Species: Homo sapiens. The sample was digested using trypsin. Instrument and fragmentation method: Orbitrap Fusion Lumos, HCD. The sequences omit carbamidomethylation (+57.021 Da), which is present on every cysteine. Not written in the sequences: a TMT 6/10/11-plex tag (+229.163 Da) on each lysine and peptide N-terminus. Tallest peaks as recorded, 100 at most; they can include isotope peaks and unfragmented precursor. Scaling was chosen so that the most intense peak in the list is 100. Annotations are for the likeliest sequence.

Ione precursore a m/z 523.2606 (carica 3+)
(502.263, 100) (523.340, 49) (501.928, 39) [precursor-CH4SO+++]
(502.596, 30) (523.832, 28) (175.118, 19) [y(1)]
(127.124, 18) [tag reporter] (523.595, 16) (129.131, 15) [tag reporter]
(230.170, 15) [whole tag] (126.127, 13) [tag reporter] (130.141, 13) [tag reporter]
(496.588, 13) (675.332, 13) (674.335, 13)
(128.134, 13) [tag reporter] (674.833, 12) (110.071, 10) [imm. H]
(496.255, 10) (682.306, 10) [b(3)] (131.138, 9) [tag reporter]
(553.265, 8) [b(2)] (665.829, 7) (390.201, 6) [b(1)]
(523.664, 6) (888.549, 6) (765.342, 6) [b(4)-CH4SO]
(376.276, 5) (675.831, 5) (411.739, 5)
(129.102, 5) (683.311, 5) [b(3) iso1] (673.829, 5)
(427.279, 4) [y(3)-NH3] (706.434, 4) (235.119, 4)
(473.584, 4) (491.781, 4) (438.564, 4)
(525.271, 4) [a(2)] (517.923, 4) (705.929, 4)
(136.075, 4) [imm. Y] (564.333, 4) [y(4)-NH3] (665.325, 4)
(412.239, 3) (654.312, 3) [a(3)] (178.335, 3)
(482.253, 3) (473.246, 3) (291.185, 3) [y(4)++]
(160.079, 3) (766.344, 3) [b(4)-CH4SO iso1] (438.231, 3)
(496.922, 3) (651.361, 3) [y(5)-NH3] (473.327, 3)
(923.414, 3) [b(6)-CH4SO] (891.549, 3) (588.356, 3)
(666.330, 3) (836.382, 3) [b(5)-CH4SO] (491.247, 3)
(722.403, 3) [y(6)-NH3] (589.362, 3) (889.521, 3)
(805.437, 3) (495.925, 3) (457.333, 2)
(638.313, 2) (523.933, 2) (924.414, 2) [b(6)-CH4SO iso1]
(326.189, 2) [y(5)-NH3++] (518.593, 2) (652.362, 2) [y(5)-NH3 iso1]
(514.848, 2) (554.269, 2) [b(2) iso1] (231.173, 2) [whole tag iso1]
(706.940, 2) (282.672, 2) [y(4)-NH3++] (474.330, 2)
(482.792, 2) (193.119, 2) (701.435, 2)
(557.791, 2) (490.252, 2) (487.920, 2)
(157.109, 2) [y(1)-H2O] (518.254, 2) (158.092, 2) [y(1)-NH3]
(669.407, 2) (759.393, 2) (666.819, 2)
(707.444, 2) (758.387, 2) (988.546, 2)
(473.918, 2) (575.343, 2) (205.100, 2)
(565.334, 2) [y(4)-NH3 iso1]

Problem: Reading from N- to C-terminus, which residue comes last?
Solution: Residue: arginine (R).

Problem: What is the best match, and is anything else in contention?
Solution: CYEM[Oxidation]ASHLRR (99%)

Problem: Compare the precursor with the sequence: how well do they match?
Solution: Theoretical m/z = 523.2605, thus error = +0.1 ppm.

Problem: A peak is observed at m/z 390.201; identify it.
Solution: Ion: b(1). m/z: 390.201. Corresponds to the first residue (C), charge 1+.

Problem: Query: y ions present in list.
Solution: y1 and y4.